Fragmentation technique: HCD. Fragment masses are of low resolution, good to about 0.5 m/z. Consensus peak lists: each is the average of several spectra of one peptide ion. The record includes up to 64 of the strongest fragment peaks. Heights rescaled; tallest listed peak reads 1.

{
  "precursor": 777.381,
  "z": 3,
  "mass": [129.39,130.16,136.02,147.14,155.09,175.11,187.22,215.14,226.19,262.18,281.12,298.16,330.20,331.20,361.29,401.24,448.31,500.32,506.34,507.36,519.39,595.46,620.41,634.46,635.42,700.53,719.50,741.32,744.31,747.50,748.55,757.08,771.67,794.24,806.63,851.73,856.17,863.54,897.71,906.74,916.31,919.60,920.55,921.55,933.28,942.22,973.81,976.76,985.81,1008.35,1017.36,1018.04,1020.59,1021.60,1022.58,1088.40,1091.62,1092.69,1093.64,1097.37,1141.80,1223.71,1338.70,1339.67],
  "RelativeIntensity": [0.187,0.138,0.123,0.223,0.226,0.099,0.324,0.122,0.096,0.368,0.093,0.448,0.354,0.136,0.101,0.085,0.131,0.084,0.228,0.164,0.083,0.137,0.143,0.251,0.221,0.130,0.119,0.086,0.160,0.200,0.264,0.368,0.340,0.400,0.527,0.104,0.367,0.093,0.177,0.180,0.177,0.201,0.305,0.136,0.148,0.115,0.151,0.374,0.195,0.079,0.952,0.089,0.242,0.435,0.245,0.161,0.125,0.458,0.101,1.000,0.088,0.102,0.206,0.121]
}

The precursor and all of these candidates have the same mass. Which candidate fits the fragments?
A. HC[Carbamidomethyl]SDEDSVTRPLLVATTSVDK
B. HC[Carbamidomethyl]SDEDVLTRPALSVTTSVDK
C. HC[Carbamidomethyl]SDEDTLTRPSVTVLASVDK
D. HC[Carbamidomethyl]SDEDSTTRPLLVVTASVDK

Answer: D
Count of matched b and y ions: 18 for A, 18 for B, 19 for C and 26 for D.

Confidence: 99%
Fragment matches: y1 = 147.14; y2 = 262.18; b2 = 298.16; y3 = 361.29; y4 = 448.31; b4 = 500.32; y5 = 519.39; b10++ = 595.46; y6 = 620.41; y7 = 719.50; b6 = 744.31; b13++ = 757.08; precursor-H2O+++ = 771.67; y15++ = 794.24; b14++ = 806.63; y16++ = 851.73; b15++ = 856.17; b16++ = 906.74; y17++ = 916.31; b17++ = 942.22; y18++ = 973.81; b18-H2O++ = 976.76; b18++ = 985.81; y19++ = 1017.36; b20++ = 1092.69; y20++ = 1097.37; y11 = 1141.80